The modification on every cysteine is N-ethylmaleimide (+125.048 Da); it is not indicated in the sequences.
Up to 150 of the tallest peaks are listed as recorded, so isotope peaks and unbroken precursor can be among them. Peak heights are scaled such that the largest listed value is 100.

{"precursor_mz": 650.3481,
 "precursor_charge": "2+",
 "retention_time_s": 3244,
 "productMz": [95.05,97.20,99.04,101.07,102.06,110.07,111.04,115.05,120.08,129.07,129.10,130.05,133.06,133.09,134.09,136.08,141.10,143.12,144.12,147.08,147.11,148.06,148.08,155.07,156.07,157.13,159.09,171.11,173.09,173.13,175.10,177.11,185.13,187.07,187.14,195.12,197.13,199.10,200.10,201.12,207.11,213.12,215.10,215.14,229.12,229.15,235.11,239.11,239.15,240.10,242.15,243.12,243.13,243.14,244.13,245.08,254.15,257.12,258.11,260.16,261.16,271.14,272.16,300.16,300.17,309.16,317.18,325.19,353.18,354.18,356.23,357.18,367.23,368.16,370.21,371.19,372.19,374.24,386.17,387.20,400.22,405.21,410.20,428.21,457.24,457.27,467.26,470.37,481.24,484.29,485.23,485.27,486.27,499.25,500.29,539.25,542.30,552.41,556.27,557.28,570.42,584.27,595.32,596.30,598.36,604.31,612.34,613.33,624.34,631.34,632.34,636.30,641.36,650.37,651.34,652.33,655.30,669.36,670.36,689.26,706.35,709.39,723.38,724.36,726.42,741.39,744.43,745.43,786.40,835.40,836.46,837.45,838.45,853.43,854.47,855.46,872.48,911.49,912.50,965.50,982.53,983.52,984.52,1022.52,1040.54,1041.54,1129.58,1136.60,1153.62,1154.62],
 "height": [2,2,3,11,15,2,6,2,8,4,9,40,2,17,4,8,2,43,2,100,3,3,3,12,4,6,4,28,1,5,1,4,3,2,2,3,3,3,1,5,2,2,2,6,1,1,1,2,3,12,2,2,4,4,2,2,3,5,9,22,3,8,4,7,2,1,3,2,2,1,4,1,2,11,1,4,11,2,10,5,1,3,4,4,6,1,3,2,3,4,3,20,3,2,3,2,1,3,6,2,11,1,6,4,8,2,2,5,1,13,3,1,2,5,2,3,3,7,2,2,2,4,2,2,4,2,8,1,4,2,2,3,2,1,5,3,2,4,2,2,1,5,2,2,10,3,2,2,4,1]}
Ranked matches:
  GLEQQLK[GG]EIQ - very high, 99%
Formula: C55H94N16O20
Precursor mass error: -1.1 ppm
Cleavages seen: 8 of 9
From protein: Myosin-4 (unc-54, P02566)
Protein's organism: Caenorhabditis elegans
Measured neutral mass: 1298.682 Da
Specificity: one end was not made by the enzyme
Residues the ladder does not order: G1-L2
Peaks accounted for:
101.07,imm(Q)
102.06,imm(E)
129.07,y1-18
130.05,y1-17
143.12,a2
144.12,a2 13C
147.08,y1
148.08,y1 13C
171.11,b2
240.10,EQ-18 internal
242.15,y2-18
243.13,y2-17
257.12,QQ internal
258.11,EQ internal
260.16,y2
272.16,a3
300.16,b3
354.18,K[GG]E-18 internal
356.23,LK[GG] internal
368.16,EQQ-18 internal
370.21,QQL internal
371.19,y3-18
372.19,K[GG]E internal
386.17,EQQ internal
400.22,a4
410.20,b4-18
428.21,b4
467.26,LK[GG]E-18 internal
484.29,QLK[GG] internal
485.27,LK[GG]E internal
486.27,LK[GG]E internal 13C
499.25,LEQQ internal
539.25,b5-17
556.27,b5
557.28,b5 13C
598.36,LK[GG]EI internal
613.33,y4-18
631.34,y4
632.34,y4 13C
641.36,a6
652.33,b6-17
669.36,b6
670.36,b6 13C
726.42,y5-18
744.43,y5
745.43,y5 13C
854.47,y6-18
855.46,y6-17
872.48,y6
911.49,b7
912.50,b7 13C
982.53,y7-18
983.52,y7-17
984.52,y7-17 13C
1022.52,b8-18
1040.54,b8
1041.54,b8 13C
1129.58,y8
1136.60,b9-17
1153.62,b9
1154.62,b9 13C

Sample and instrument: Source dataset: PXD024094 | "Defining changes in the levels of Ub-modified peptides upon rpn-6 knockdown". Derived from Caenorhabditis elegans. Sample conditions: material: whole worms; genotype: wild type; time: day 5 of adulthood; extract: diGly (K-ε-GG) peptide enrichment; treatment: rpn-6 RNAi. The protease here was trypsin. MS2 spectra: HCD, acquired on Q Exactive HF.